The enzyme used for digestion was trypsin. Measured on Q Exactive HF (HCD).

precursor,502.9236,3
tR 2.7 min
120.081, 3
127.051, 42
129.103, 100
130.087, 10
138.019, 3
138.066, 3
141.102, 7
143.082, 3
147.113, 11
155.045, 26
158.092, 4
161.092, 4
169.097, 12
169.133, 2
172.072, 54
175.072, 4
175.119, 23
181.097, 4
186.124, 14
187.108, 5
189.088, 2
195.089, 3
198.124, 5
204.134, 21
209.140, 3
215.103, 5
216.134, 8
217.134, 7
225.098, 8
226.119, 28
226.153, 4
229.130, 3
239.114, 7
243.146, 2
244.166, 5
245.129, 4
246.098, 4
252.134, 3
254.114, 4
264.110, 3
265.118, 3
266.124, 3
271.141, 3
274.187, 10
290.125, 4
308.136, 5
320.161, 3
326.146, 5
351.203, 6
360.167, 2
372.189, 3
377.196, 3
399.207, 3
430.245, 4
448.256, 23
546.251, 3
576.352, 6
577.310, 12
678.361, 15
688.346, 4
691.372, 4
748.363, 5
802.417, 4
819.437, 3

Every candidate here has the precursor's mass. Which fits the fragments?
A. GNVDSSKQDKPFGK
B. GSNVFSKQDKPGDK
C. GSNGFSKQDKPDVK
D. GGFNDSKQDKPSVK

Which one? A, GNVDSSKQDKPFGK.

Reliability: very high
Ion assignments: 120.081 [immonium F]; 129.103 [y1-H2O]; 130.087 [y1-NH3]; 147.113 [y1]; 155.045 [b2-NH3]; 172.072 [b2]; 186.124 [y2-H2O]; 187.108 [y2-NH3]; 204.134 [y2]; 243.146 [a3]; 254.114 [b3-NH3]; 271.141 [b3]; 351.203 [y3]; 372.189 [int. KQD]; 430.245 [y4-H2O]; 448.256 [y4]; 576.352 [y5]; 691.372 [y6]; 802.417 [y7-NH3]; 819.437 [y7]